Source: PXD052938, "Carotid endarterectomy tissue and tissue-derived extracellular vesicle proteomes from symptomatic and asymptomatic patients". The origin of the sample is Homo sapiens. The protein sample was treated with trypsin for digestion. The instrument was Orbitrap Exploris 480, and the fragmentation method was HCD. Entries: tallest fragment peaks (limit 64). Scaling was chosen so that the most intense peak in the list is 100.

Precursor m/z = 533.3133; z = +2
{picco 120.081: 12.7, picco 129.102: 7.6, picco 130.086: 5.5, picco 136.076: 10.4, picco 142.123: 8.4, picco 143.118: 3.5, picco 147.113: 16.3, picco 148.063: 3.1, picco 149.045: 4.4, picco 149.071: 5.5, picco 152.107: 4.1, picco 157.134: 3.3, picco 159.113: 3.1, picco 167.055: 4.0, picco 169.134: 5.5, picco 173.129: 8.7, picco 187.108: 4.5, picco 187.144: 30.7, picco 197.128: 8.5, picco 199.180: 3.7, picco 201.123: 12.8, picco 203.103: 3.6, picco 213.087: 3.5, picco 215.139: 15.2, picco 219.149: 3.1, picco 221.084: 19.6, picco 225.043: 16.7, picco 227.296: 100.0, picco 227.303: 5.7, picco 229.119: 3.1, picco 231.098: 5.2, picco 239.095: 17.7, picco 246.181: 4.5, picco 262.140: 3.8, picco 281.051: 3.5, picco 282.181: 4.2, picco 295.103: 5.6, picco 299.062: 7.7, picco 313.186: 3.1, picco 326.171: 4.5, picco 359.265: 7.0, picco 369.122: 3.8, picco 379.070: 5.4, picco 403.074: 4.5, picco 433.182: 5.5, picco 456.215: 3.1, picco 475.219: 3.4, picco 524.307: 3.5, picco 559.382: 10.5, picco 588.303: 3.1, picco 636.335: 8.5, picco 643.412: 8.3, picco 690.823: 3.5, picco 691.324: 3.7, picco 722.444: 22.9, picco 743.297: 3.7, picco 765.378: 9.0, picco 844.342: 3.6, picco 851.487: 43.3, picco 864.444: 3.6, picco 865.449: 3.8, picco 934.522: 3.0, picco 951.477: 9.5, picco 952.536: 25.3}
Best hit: LTEYSLLVK
Assignment confidence: 0.99
Mods: none
Formula: C50H84N10O15
Theoretical neutral mass: 1064.6118 Da
Bonds covered: 7 of 8
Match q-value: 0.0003
Protein: Complement C5 (C5, P01031)
Position in protein: 1297-1305
Order taken from the database: S5-L6
Annotated peaks:
- 129.102: y1-H2O
- 130.086: y1-NH3
- 136.076: immonium Y
- 147.113: y1
- 187.144: a2
- 197.128: b2-H2O
- 215.139: b2
- 246.181: y2
- 326.171: b3-H2O
- 359.265: y3
- 524.307: prec-H2O^2
- 559.382: y5
- 722.444: y6
- 851.487: y7
- 934.522: y8-H2O
- 952.536: y8